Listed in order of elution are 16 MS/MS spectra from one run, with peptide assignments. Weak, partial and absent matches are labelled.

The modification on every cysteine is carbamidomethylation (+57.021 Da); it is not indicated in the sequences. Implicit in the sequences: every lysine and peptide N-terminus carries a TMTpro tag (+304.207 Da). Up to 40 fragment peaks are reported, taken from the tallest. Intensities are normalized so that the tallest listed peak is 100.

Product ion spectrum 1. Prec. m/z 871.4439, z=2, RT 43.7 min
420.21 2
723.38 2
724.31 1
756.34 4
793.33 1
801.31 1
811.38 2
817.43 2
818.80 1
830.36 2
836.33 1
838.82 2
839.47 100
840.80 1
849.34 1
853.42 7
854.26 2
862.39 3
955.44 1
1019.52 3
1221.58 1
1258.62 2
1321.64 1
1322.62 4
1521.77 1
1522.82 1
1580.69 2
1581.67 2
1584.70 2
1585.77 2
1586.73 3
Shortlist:
1) DTTTPAAM[+15.9949]TENLR via the M+1 peak, low, 50%
2) DGDPEAFRDLFR, very low, 10%
Measured neutral mass: 1740.873 Da (M+1 peak)
Assigned peaks (top candidate): 420.21 [b(1)] | 723.38 [b(4)] | 724.31 [b(4)+i] | 1322.62 [b(10)-17]

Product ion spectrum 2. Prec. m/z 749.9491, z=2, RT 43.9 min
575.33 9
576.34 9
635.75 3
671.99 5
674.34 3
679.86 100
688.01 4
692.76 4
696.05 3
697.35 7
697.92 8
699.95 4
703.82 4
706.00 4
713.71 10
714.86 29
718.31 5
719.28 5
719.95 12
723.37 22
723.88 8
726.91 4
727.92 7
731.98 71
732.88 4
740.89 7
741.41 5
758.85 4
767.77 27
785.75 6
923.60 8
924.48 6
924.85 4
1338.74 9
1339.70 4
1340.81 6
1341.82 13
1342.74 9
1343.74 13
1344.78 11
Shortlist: no confident match
Measured neutral mass: 1497.884 Da

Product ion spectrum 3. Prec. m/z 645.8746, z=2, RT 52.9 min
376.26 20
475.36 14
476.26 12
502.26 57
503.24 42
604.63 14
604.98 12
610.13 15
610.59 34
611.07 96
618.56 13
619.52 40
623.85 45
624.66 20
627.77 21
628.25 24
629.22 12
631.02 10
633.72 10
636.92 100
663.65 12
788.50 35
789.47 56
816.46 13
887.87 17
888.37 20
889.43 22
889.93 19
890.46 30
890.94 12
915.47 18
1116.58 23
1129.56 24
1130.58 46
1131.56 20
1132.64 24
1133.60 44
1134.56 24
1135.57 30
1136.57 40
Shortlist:
1) AVLAETPER via the M+1 peak, high, 98%
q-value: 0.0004
Measured neutral mass: 1289.735 Da (M+1 peak)
Order taken from the database: L3-E5, P7-R9
Assigned peaks: 376.26 [b(1)] | 475.36 [b(2)] | 502.26 [y(4)] | 788.50 [b(5)] | 889.43 [b(6)]

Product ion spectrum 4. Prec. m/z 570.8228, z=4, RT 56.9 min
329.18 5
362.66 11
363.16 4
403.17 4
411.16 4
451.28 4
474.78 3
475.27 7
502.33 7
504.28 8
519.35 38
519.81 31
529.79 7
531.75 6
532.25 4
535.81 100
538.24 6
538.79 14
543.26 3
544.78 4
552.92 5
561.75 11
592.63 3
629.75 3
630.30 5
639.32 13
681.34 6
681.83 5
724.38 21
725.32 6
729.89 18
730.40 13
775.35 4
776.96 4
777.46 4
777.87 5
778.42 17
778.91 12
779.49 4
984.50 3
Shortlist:
1) AQYGPPPGSAAEELRK via the M+1 peak, fairly high, 90%
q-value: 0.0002
Measured neutral mass: 2279.262 Da (M+1 peak)
Order taken from the database: A1-Q2, P7-R15
Assigned peaks: 362.66 [b(4)(2+)] | 451.28 [y(1)] | 504.28 [b(2)] | 519.35 [y(12)(3+)] | 538.79 [y(13)(3+)] | 639.32 [a(3)] | 681.34 [y(10)(2+)] | 724.38 [b(4)] | 725.32 [b(4)+i] | 729.89 [y(11)(2+)] | 778.42 [y(12)(2+)]

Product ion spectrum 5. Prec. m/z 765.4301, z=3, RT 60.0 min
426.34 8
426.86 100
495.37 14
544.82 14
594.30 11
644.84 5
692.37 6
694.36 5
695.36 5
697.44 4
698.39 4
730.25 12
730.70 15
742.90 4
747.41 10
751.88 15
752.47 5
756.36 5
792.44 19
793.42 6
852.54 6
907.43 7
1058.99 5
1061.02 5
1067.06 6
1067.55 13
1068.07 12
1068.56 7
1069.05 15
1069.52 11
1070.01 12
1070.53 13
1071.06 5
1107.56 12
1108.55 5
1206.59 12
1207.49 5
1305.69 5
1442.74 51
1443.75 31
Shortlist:
1) KN[+0.9840]HVVTVDGSVWSTR, high, 99%
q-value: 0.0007
Measured neutral mass: 2293.268 Da
Order taken from the database: K1-N2, T6-V7, G9-R15
Assigned peaks: 426.86 [b(2)(2+)] | 495.37 [b(3)(2+) or y(9)-17(2+)] | 544.82 [b(4)(2+)] | 594.30 [b(5)(2+)] | 694.36 [b(7)(2+)] | 742.90 [b(8)-18(2+)] | 751.88 [b(8)(2+)] | 792.44 [y(7)] | 793.42 [y(7)+i] | 852.54 [b(2)] | 907.43 [y(8)] | 1107.56 [y(10)] | 1108.55 [y(10)+i] | 1206.59 [y(11)] | 1207.49 [y(11)+i] | 1305.69 [y(12)] | 1442.74 [y(13)] | 1443.75 [y(13)+i]

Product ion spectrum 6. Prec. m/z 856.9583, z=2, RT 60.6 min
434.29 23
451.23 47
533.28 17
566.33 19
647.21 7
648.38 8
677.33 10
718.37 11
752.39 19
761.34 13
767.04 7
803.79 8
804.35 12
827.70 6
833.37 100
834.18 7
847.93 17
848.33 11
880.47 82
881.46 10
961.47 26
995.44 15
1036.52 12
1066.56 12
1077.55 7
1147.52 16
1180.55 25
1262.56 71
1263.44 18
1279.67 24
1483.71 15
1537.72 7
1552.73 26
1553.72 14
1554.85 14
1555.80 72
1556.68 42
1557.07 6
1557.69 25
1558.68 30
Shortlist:
1) EVNAN[+0.9840]GAWDK, high, 99%
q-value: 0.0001
Measured neutral mass: 1711.902 Da
Order taken from the database: G6-A7
Assigned peaks: 434.29 [b(1) or y(1)-17] | 451.23 [y(1)] | 533.28 [b(2)] | 566.33 [y(2)] | 647.21 [b(3)] | 718.37 [b(4)] | 752.39 [y(3)] | 833.37 [b(5)] | 834.18 [b(5)+i] | 847.93 [precursor-18(2+)] | 880.47 [y(5)] | 881.46 [y(5)+i] | 961.47 [b(7)] | 995.44 [y(6)] | 1066.56 [y(7)] | 1147.52 [b(8)] | 1180.55 [y(8)] | 1262.56 [b(9)] | 1263.44 [b(9)+i] | 1279.67 [y(9)]

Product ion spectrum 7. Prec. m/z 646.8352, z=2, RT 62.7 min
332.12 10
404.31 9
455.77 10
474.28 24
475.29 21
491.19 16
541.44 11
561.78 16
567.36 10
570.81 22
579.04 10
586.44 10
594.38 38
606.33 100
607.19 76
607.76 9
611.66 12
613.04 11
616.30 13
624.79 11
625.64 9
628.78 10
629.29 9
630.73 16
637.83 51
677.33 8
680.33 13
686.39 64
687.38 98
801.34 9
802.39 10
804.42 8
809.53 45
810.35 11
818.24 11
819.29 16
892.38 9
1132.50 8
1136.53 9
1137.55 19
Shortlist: no peptide assigned
Measured neutral mass: 1291.656 Da

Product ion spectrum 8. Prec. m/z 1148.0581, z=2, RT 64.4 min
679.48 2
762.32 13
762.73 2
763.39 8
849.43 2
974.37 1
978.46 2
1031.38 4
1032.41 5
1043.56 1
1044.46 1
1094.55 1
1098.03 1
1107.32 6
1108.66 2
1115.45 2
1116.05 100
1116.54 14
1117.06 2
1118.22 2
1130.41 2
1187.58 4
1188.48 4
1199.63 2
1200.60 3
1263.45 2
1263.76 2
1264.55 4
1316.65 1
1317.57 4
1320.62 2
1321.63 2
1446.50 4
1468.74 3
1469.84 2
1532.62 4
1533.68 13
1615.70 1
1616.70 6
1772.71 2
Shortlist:
1) AM[+15.9949]GVGIEEGVGPDGSGEAWR via the M+1 peak, fairly high, 90%
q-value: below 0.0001
Measured neutral mass: 2294.102 Da (M+1 peak)
Order taken from the database: A1-E8, G9-V10, P12-D13, G14-R20
Assigned peaks: 762.32 [y(7)] | 974.37 [y(9)] | 1031.38 [y(10)] | 1107.32 [b(8)] | 1187.58 [y(12)] | 1320.62 [b(11)] | 1321.63 [b(11)+i] | 1532.62 [b(13)]

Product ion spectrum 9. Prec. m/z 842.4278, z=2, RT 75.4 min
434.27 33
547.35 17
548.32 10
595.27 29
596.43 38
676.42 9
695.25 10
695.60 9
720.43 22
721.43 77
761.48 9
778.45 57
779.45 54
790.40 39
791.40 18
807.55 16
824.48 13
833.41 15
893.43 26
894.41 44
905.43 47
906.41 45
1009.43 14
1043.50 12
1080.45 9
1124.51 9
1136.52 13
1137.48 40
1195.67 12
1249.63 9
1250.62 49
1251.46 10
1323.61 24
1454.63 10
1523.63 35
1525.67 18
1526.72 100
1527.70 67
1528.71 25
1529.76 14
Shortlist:
1) EIGADDFAAQWR via the M+1 peak, low, 45%
2) EIGADDFAAQ[+0.9840]WR, very low, 25%
Measured neutral mass: 1682.841 Da (M+1 peak)
Assigned peaks (top candidate): 434.27 [b(1)] | 547.35 [b(2)] | 778.45 [y(6)] | 790.40 [b(5)] | 791.40 [b(5)+i] | 893.43 [y(7)] | 905.43 [b(6)] | 1136.52 [y(10)] | 1249.63 [y(11)]

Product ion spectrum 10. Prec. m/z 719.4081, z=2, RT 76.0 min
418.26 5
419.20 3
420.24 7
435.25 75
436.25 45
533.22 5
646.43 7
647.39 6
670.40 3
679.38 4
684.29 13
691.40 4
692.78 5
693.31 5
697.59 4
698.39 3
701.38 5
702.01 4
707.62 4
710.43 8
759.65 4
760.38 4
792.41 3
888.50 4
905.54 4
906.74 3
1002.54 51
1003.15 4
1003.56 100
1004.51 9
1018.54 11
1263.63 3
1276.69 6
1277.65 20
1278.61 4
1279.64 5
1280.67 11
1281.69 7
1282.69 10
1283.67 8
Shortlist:
1) DLILGADPYR via the M+1 peak, fairly high, 95%
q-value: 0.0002
Measured neutral mass: 1436.802 Da (M+1 peak)
Order taken from the database: L4-D7, P8-R10
Assigned peaks: 418.26 [y(3)-17] | 420.24 [b(1)] | 435.25 [y(3)] | 646.43 [b(3)] | 1002.54 [b(7)]

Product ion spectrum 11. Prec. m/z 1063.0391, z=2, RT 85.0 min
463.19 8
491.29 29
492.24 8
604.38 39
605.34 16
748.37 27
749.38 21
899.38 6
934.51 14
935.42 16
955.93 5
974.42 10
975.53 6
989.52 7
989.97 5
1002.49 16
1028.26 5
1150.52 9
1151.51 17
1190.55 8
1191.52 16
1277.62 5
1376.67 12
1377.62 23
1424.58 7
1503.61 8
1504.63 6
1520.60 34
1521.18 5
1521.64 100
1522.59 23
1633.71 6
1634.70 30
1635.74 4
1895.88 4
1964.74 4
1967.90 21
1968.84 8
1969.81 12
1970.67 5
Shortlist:
1) WLPGTDTDADAFNGALR via the M+1 peak, fairly high, 85%
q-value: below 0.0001
Measured neutral mass: 2124.064 Da (M+1 peak)
Order taken from the database: P3-D6, T7-D8, A9-D10, A11-R17
Assigned peaks: 463.19 [a(1)] | 491.29 [b(1)] | 492.24 [b(1)+i] | 604.38 [b(2)] | 605.34 [b(2)+i] | 748.37 [y(7)] | 934.51 [y(9)] | 974.42 [b(6)] | 975.53 [b(6)+i] | 1150.52 [y(11)] | 1190.55 [b(8)] | 1376.67 [b(10)] | 1503.61 [y(15)-17] | 1504.63 [y(15)-17+i] | 1520.60 [y(15)] | 1633.71 [y(16)]

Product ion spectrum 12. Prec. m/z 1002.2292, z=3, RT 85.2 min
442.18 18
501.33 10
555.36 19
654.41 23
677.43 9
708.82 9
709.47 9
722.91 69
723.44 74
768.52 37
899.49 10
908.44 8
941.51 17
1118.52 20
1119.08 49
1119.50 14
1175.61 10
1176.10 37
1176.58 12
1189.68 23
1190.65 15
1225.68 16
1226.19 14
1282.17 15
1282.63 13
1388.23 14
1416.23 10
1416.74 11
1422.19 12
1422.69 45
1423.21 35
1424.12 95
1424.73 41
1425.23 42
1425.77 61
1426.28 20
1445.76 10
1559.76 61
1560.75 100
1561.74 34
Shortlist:
1) HLVNPFKPSWGEPYIEQVVR via the M+1 peak, fairly high, 90%
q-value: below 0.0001
Measured neutral mass: 3003.666 Da (M+1 peak)
Order taken from the database: P5-K7, P8-W10, G11-E16, Q17-R20
Assigned peaks: 442.18 [b(1)] | 501.33 [y(4)] | 555.36 [b(2)] | 654.41 [b(3)] | 722.91 [b(7)(2+)] | 768.52 [b(4)] | 899.49 [b(10)-17(2+) or b(10)-18(2+)] | 908.44 [b(10)(2+)] | 1119.08 [y(16)(2+)] | 1176.10 [y(17)(2+)] | 1189.68 [y(10)] | 1190.65 [y(10)+i] | 1282.17 [y(19)(2+)] | 1559.76 [y(13)]

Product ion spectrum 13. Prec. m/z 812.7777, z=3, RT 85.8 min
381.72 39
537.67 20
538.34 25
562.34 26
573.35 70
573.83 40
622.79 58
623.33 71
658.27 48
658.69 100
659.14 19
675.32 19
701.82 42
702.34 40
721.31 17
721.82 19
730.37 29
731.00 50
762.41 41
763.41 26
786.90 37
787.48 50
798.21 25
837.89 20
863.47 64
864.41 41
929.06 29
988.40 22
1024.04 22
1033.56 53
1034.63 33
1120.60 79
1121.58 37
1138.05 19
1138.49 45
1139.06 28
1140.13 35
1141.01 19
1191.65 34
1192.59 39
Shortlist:
1) DRADQLAAVASGLTSLTAGASR via the M+1 peak, high, 98%
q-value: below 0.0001
Measured neutral mass: 2435.311 Da (M+1 peak)
Order taken from the database: D1-A7, T14-S15, G19-R22
Assigned peaks: 381.72 [b(4)(2+) or y(8)(2+)] | 537.67 [b(7)(2+)] | 562.34 [y(6)] | 573.35 [b(8)(2+)] | 623.33 [b(9)(2+)] | 675.32 [y(7)] | 701.82 [b(11)(2+)] | 721.31 [b(12)-18(2+)] | 730.37 [b(12)(2+)] | 762.41 [y(8) or b(4)] | 786.90 [b(13)(2+)] | 837.89 [y(18)(2+) or b(14)(2+)] | 863.47 [y(9)] | 864.41 [y(9)+i] | 988.40 [b(17)(2+)] | 1024.04 [b(18)(2+)] | 1033.56 [y(11)] | 1034.63 [y(11)+i] | 1120.60 [y(12)] | 1121.58 [y(12)+i] | 1191.65 [y(13)]

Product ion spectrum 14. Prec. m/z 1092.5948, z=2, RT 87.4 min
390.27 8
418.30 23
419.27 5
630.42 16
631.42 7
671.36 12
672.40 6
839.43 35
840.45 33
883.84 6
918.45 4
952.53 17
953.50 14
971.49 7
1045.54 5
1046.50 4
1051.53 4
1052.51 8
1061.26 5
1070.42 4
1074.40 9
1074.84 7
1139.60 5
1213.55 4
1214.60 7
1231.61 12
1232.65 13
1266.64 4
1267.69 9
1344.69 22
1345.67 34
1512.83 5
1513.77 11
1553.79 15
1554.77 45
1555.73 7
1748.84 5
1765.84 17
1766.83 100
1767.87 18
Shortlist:
1) LPDGTEQSVLPAPWNVR via the M+1 peak, high, 99%
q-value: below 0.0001
Measured neutral mass: 2183.175 Da (M+1 peak)
Order taken from the database: P2-D3, G4-E6, P11-A12, P13-R17
Assigned peaks: 390.27 [a(1)] | 418.30 [b(1)] | 419.27 [b(1)+i] | 630.42 [b(3)] | 631.42 [b(3)+i] | 671.36 [y(5)] | 672.40 [y(5)+i] | 839.43 [y(7)] | 952.53 [y(8)] | 1045.54 [b(7)] | 1051.53 [y(9)] | 1213.55 [b(9)-18] | 1214.60 [b(9)-17] | 1231.61 [b(9)] | 1266.64 [y(11)] | 1344.69 [b(10)] | 1512.83 [b(12)] | 1553.79 [y(14)] | 1748.84 [y(16)-17] | 1765.84 [y(16)]

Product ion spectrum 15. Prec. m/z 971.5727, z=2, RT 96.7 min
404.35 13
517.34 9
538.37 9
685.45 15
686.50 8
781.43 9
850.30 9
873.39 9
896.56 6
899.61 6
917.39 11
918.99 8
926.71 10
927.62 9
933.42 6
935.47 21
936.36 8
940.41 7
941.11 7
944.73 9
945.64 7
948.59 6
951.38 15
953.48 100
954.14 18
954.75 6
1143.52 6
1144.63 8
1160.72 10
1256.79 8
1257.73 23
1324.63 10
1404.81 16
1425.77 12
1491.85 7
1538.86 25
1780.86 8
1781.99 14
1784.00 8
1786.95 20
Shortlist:
1) VLTYN[+0.9840]TFLFSK, fairly high, 85%
Measured neutral mass: 1941.131 Da
Order taken from the database: T6-F7
Assigned peaks: 404.35 [b(1)] | 517.34 [b(2)] | 538.37 [y(2)] | 685.45 [y(3)] | 686.50 [y(3)+i] | 781.43 [b(4)] | 896.56 [b(5)] | 1143.52 [y(7)-18] | 1144.63 [b(7)] | 1257.73 [b(8)] | 1324.63 [y(8)] | 1404.81 [b(9)] | 1425.77 [y(9)] | 1491.85 [b(10)] | 1538.86 [y(10)]

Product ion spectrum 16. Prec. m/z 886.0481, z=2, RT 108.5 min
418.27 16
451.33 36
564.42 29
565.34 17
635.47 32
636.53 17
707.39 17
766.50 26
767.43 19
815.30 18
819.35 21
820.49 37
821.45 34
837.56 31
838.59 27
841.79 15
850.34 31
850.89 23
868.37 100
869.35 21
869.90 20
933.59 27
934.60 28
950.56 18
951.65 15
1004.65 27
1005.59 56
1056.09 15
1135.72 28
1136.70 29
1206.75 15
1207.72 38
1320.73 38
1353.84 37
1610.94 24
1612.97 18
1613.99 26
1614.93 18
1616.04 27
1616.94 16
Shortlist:
1) ISMALLAMAIK via the M+1 peak, high, 99%
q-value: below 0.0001
Measured neutral mass: 1770.082 Da (M+1 peak)
Order taken from the database: S2-A4
Assigned peaks: 418.27 [b(1)] | 451.33 [y(1)] | 564.42 [y(2)] | 635.47 [y(3)] | 707.39 [b(4)] | 766.50 [y(4)] | 820.49 [b(5)] | 837.56 [y(5)] | 933.59 [b(6)] | 950.56 [y(6)] | 1004.65 [b(7)] | 1135.72 [b(8)] | 1206.75 [b(9)]

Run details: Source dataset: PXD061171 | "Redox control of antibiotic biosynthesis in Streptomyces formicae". Organism: Streptomyces formicae. Digestion of the proteins employed trypsin. Spectra from Orbitrap Eclipse, fragmentation method CID. Fragment masses are of low resolution, good to about 0.5 m/z.